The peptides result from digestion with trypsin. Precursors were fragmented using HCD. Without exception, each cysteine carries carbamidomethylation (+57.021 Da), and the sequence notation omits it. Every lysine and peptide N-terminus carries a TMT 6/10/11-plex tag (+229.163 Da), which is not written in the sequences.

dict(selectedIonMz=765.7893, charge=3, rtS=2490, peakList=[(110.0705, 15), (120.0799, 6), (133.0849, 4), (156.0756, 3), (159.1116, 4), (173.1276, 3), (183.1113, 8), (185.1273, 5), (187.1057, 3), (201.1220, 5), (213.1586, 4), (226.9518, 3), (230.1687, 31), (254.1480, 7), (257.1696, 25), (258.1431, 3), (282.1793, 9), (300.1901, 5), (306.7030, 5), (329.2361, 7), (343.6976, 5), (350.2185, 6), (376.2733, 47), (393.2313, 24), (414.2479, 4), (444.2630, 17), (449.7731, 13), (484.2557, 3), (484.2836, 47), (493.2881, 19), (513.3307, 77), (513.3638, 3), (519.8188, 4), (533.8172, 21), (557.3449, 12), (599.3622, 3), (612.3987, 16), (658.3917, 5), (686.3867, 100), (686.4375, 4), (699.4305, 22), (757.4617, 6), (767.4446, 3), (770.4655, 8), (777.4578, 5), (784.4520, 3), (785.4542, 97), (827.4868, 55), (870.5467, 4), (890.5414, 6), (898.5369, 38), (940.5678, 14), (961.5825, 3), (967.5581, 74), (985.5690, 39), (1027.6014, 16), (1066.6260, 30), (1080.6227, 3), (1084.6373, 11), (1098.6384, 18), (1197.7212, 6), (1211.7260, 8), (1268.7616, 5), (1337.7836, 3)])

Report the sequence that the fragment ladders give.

The uncharged mass of the precursor at m/z 765.7893 (3+) is 2294.346 Da.

The y-ion series, read from the C-terminus, with a start of 19.018 (water plus a proton):
y1 376.2733: +357.2555 = K(+229.16)
y2 513.3307: +137.0574 = H
y3 612.3987: +99.0680 = V
y4 699.4305: +87.0318 = S
y5 770.4655: +71.0350 = A
y6 827.4868: +57.0213 = G
y7 940.5678: +113.0810 = L/I
y8 1027.6014: +87.0336 = S
y9 1098.6384: +71.0370 = A
y10 1211.7260: +113.0876 = L/I
How far from the last y ion to MH+? 1083.63 = a stretch that the mass alone does not identify

b ladder, read from the N-terminal end, beginning with a proton (1.007):
b1 329.2361: +328.2288 = V with the terminal +229.16
b2 444.2630: +115.0269 = D
b3 557.3449: +113.0819 = L/I
b4 686.3867: +129.0418 = E
b5 785.4542: +99.0675 = V
b6 898.5369: +113.0827 = L/I
b7 985.5690: +87.0321 = S
b8 1084.6373: +99.0683 = V
b9 1197.7212: +113.0839 = L/I
b10 1268.7616: +71.0404 = A

The peptide matched here is VDIEVLSVLASLGASVHK; its mass is calculated as 2294.362 Da. The ladders do not distinguish L from I.

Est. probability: 0.99
Marked peaks: 686.3867 -> b4, 785.4542 -> b5, 513.3307 -> y2, 967.5581 -> b7-H2O, 827.4868 -> y6, 376.2733 -> y1, 985.5690 -> b7, 898.5369 -> b6, 230.1687 -> intact tag, 1066.6260 -> b8-H2O, 257.1696 -> y2^2, 699.4305 -> y4, 1098.6384 -> y9, 444.2630 -> b2, 1027.6014 -> y8, 612.3987 -> y3, 110.0705 -> H immonium, 940.5678 -> y7, 557.3449 -> b3, 1084.6373 -> b8, 282.1793 -> int(VLS-H2O), 1211.7260 -> y10, 770.4655 -> y5, 183.1113 -> int(LS-H2O), 329.2361 -> b1, 1197.7212 -> b9, 350.2185 -> y4^2, 757.4617 -> a5, 300.1901 -> int(VLS), 1268.7616 -> b10, 201.1220 -> int(LS), 185.1273 -> int(LA), 306.7030 -> y3^2, 658.3917 -> a4, 159.1116 -> int(SV-CO), 414.2479 -> y6^2, 213.1586 -> int(VL), 870.5467 -> a6, 258.1431 -> int(SLG), 767.4446 -> b5-H2O, 1337.7836 -> b11-H2O, 187.1057 -> int(SV), 173.1276 -> int(LS-CO), 1080.6227 -> y9-H2O